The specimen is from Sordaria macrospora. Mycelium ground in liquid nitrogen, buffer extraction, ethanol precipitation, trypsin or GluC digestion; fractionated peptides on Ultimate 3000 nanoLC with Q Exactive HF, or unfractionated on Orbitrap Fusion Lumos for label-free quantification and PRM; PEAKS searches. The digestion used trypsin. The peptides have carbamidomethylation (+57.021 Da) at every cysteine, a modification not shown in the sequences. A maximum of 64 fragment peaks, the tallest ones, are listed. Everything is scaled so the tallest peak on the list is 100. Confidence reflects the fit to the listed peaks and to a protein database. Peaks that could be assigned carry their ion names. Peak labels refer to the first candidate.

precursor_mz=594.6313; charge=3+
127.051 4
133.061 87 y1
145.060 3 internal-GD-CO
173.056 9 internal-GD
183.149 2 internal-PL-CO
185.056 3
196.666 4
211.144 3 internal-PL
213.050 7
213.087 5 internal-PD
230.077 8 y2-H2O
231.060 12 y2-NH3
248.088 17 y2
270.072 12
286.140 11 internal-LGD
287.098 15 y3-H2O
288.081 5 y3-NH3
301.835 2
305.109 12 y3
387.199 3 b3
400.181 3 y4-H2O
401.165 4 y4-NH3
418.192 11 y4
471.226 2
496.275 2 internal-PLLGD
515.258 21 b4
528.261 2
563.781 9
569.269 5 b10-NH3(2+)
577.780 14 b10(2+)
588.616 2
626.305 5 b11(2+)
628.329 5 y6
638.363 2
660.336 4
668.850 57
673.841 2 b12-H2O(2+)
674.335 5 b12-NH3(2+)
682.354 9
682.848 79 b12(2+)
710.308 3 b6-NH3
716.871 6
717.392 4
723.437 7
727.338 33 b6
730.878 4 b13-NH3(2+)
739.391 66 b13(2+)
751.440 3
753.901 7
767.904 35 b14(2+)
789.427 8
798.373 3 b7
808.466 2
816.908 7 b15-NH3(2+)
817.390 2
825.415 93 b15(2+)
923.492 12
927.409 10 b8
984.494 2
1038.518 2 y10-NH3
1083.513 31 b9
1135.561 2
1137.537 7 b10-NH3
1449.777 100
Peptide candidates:
* RETQPDAERAPLLGDN (high)
Share of listed intensity explained: 70% | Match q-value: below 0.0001 | Taxon: Sordaria macrospora | Measured neutral mass: 1780.872 Da | Order not shown by the fragments: R1-T3, P5-D6